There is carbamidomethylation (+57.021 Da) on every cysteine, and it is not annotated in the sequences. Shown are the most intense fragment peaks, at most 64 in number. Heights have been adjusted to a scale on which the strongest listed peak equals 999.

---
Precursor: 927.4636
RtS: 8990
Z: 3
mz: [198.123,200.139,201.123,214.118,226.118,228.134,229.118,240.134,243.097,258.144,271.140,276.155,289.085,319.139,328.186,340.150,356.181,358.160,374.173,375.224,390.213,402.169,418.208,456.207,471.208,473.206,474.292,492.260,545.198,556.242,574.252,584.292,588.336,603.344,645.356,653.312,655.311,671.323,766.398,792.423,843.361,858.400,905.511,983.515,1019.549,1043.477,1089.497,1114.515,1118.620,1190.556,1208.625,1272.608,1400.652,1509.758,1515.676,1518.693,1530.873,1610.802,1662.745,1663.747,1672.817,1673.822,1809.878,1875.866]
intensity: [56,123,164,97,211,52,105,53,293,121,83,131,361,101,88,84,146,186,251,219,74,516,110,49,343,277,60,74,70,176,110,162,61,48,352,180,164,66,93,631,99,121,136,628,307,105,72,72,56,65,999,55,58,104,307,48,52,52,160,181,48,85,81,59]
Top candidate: (ac)-MDLATVNALHYEDFVNIFGNVVEK, fairly confident
Modifications: acetylation on the N-terminus
Error: +5.8 ppm
Matched intensity: 58%
Backbone bonds with an ion: 19 of 23
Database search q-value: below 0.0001
Species: Dicentrarchus labrax
Order not shown by the fragments: M1-D2, V6-A8, E23-K24
Peak labels: 276.155 (y2+); 375.224 (y3+); 474.292 (y4+); 588.336 (y5+); 645.356 (y6+); 792.423 (y7+); 905.511 (y8+); 1019.549 (y9+); 1118.620 (y10+); 1509.758 (y13+); 1672.817 (y14+); 1809.878 (y15+); 289.085 (b2+); 402.169 (b3+); 473.206 (b4+); 574.252 (b5+); 858.400 (b8+); 1400.652 (b12+); 1515.676 (b13+); 1662.745 (b14+); 1875.866 (b16+); 258.144 (y2-H2O+); 556.242 (b5-H2O+); 655.311 (b6-H2O+); 374.173 (a3+); 200.139 (int. NI-CO); 201.123 (int. TV); 214.118 (int. VN); 228.134 (int. NI); 229.118 (int. DL); 271.140 (int. GNV); 319.139 (int. FGN); 328.186 (int. VVE); 418.208 (int. FGNV); 545.198 (int. HYED); 1663.747 (b14+ isotope); 1673.822 (y14+ isotope)

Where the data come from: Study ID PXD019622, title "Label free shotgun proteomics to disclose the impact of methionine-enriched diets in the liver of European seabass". The sample was taken from Dicentrarchus labrax. Conditions of this sample: material: liver; time: 85 days of feeding. Enzymatic digestion was performed using trypsin. Spectrometer: Q Exactive.